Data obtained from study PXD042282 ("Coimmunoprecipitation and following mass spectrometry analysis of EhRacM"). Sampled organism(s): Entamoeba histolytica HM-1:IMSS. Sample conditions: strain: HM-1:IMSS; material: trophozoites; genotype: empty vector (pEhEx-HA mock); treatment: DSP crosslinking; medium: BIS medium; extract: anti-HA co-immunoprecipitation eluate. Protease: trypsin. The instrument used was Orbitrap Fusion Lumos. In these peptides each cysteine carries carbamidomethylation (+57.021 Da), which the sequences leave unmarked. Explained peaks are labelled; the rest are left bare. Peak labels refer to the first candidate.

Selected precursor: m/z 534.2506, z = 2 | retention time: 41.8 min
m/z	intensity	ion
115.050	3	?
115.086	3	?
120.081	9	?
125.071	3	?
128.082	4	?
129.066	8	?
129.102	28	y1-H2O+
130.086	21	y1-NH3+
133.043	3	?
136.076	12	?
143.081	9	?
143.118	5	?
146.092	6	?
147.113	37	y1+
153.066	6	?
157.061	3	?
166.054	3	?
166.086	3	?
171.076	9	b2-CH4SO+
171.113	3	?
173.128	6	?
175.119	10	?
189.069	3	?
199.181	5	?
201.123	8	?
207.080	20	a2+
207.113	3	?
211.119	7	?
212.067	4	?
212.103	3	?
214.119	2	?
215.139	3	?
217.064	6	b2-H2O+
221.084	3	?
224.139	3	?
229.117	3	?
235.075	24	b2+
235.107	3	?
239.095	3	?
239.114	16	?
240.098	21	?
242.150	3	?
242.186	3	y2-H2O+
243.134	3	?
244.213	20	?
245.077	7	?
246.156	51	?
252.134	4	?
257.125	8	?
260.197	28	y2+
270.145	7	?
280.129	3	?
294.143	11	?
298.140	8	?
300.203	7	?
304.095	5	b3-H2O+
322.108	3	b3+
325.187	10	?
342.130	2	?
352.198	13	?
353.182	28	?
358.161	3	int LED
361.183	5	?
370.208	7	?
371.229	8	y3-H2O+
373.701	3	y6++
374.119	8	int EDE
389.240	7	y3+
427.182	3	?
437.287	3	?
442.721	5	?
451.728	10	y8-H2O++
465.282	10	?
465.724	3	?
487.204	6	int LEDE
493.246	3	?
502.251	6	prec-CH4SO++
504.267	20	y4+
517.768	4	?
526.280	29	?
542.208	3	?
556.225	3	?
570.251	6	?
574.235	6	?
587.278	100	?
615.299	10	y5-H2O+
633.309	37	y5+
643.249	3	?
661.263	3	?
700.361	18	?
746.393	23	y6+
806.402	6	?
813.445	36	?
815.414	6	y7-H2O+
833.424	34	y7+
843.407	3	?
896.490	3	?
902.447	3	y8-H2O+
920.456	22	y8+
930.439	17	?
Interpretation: M[Oxidation]SSLEDEIK (0.99)
PTMs: oxidation on M1
Monoisotopic mass: 1066.4852 Da
Precursor error: +1.3 ppm
Intensity explained: 37%
From protein: Myosin heavy chain (EHI_110180, C4LU72)
Location: 2102-2110
Taxon: Entamoeba histolytica
Residues whose order the peaks leave open: none